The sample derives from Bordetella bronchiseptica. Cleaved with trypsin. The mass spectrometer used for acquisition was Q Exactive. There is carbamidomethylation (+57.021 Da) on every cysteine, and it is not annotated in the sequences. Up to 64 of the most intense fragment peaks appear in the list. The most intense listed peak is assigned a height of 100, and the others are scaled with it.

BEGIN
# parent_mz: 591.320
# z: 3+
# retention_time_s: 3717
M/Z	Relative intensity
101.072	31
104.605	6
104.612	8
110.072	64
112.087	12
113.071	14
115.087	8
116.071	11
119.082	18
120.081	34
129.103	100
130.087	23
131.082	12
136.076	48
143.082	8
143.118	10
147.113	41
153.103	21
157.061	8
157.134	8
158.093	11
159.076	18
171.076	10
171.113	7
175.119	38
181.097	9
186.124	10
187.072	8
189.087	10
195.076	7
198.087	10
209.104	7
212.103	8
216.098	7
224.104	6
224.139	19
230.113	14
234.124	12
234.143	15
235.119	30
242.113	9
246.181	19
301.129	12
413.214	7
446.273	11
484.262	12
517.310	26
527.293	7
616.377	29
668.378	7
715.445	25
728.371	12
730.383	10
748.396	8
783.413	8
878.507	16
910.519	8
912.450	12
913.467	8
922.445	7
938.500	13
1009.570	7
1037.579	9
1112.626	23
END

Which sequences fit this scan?
* ASTQSGKPHYVVATIGR	secure

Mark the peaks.
175.119 [y1], 446.273 [y4], 517.310 [y5], 616.377 [y6], 715.445 [y7], 878.507 [y8], 1112.626 [y10], 159.076 [b2], 158.093 [y1-NH3], 242.113 [b3-H2O], 131.082 [a2], 101.072 [Imm-Q], 110.072 [Imm-H], 112.087 [Imm-R-NH3], 136.076 [Imm-Y]

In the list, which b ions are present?
b2.

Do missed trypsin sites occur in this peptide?
There are none.

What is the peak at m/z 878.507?
The ion observed at m/z 878.507 is y8. It represents the last 8 residues (YVVATIGR), charge 1+.

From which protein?
N-carbamoyl-L-amino-acid hydrolase (L490_2236, A0ABR4RG51), residues 257 to 273.